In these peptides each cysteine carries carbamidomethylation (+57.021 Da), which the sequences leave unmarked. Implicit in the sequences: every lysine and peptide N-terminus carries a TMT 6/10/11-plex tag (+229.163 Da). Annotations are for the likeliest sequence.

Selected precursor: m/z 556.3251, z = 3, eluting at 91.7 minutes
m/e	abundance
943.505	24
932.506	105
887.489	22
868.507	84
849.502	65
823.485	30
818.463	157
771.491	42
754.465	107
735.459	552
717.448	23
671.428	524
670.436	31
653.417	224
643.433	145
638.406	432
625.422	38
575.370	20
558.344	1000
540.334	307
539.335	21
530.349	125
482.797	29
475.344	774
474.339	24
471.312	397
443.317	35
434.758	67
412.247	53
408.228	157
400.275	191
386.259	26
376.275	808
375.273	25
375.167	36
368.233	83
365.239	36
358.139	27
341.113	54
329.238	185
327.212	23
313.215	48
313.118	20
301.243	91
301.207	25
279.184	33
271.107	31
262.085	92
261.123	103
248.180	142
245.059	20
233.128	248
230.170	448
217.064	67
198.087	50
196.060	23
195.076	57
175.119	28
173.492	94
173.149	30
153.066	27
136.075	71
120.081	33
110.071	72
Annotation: 376.275 y1 +K, 475.344 y2 +V, 638.406 y3 +Y, 735.459 y4 +P, 368.233 y4^2, 849.502 y5 +N, 329.238 b1 +V, 400.275 b2 +A, 471.312 b3 +A, 558.344 b4 +S, 671.428 b5 +I, 818.463 b6 +M(ox), 932.506 b7 +N, 717.448 y4-18, 540.334 b4-18, 653.417 b5-18, 754.465 b6-64, 868.507 b7-64, 301.243 a1, 443.317 a3, 530.349 a4, 643.433 a5, 233.128 int(PY-28), 261.123 int(PY), 262.085 int(M(ox)N), 375.167 int(IM(ox)N), 136.075 immonium Y, 230.170 tag ion
Assignment: VAASIM(ox)NPYVK
Reliability: 99%
Modified residues: oxidation on M6
Chemical formula: C70[13C]8H129N15[15N]2O20S
Calculated monoisotopic mass: 1665.9530 Da
Precursor error: +0.3 ppm
Intensity explained: 83%
Bonds covered: 10 of 10
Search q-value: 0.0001
Precursor neutral mass: 1665.953 Da
Residues whose order the peaks leave open: none

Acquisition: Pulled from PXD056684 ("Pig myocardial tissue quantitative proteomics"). The sample comes from Sus scrofa domesticus. Sample details: strain: Large White; material: myocardial tissue. Digestion was done with trypsin. Fragmentation: HCD; instrument: Orbitrap Fusion.